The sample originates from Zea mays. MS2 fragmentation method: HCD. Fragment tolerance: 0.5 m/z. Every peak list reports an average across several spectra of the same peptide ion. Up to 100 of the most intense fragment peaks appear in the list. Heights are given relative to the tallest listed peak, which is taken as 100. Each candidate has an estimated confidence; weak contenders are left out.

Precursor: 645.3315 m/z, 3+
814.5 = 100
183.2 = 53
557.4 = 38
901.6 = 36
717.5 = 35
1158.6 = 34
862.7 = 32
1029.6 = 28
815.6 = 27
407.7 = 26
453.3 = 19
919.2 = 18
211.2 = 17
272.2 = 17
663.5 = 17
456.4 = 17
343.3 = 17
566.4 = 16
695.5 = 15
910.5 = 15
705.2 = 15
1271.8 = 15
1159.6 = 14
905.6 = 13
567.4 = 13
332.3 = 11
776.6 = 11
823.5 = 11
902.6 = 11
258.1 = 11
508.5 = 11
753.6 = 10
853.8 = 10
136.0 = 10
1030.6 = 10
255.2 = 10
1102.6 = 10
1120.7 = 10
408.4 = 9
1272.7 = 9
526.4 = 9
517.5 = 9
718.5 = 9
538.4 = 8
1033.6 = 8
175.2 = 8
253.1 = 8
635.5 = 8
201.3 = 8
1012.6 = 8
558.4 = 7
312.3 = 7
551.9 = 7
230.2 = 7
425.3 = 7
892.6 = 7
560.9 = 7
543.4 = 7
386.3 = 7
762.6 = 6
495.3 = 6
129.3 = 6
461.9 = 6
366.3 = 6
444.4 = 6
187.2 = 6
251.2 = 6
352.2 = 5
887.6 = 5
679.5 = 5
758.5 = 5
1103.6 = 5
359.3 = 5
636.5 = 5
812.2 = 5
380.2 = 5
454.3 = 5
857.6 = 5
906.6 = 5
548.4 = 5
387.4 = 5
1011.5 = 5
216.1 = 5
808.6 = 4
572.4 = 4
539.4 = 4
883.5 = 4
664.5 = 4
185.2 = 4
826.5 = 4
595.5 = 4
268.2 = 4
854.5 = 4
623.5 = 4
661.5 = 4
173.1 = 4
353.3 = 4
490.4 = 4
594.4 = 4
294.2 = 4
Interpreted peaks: y1 +R (175.2), y2 +P (272.2), y3 +A (343.3), y4 +L (456.4), y5 +T (557.4), y6 +C[Carbamidomethyl] (717.5), y6^2 (359.3), y7 +P (814.5), y7^2 (407.7), y8 +S (901.6), y9 +Q (1029.6), y10 +E (1158.6), y11 +L (1271.8), y12^2 +H (705.2), y13^2 +D (762.6), y14^2 +V (812.2), y15^2 +T (862.7), y16^2 +L (919.2), b2 +PL (211.2), b3 +T (312.3), b5 +VD (526.4), b6 +H (663.5), b6^2 (332.3), b7 +L (776.6), b8 +E (905.6), b8^2 (453.3), b9 +Q (1033.6), b9^2 (517.5), b10 +S (1120.7), b10^2 (560.9), y8-H2O (883.5), y9-NH3 (1012.6), y13-H2O^2 (753.6), b7-H2O (758.5), b8-H2O (887.6), b10-H2O (1102.6), a2 (183.2), a6 (635.5), b9-H2O^2 or b5-H2O (508.5), y5 isotope (558.4), b6 isotope (664.5), y6 isotope (718.5), y7 isotope (815.6), y8 isotope (902.6), b8 isotope (906.6), y9 isotope (1030.6), y10 isotope (1159.6), y11 isotope (1272.7)
Best hit: PLTVDHLEQSPC[Carbamidomethyl]TLAPR - 99%
Modifications: carbamidomethylation on C12; Elemental formula: C83H136N24O27S; Order taken from the database: none